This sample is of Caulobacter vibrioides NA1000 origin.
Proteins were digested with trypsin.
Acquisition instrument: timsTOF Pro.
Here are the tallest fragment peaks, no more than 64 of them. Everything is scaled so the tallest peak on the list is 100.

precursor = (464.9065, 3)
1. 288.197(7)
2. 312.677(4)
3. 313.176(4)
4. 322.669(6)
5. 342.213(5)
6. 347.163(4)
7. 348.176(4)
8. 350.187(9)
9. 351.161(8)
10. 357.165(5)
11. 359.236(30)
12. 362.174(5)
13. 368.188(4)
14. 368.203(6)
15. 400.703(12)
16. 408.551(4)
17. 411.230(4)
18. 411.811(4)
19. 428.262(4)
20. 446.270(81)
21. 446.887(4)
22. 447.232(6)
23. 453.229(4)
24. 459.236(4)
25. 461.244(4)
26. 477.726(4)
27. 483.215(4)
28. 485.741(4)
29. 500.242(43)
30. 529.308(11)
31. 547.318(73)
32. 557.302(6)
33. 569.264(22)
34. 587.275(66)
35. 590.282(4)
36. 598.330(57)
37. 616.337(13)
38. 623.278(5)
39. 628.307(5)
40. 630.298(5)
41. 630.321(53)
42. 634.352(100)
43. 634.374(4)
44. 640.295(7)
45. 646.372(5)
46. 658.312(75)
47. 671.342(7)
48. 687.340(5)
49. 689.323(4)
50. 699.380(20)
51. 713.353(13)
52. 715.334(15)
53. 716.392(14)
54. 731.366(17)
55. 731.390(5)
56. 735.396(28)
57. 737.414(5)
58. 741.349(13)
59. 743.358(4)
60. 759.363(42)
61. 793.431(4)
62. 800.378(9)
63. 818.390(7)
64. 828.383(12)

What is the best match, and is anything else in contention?
DRLDSATSTSALR, 99%

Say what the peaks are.
| m/z | ion |
|---|---|
| 288.197 | y2 |
| 342.213 | y3-NH3 |
| 359.236 | y3 |
| 368.188 | b3-NH3 |
| 368.203 | y7++ |
| 428.262 | y4-H2O |
| 446.270 | y4 |
| 447.232 | y9++ |
| 459.236 | precursor-NH3+++ |
| 483.215 | b4-NH3 |
| 500.242 | b4 |
| 529.308 | y5-H2O |
| 547.318 | y5 |
| 569.264 | b5-H2O |
| 587.275 | b5 |
| 616.337 | y6-H2O |
| 630.321 | a6 |
| 634.352 | y6 |
| 640.295 | b6-H2O |
| 658.312 | b6 |
| 731.366 | a7 |
| 735.396 | y7 |
| 741.349 | b7-H2O |
| 759.363 | b7 |
| 828.383 | b8-H2O |

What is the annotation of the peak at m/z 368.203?
Assignment for m/z 368.203: y7++, i.e. the last 7 residues (TSTSALR), charge 2+.

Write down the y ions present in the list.
y2, y3, y4, y5, y6, y7 and y9.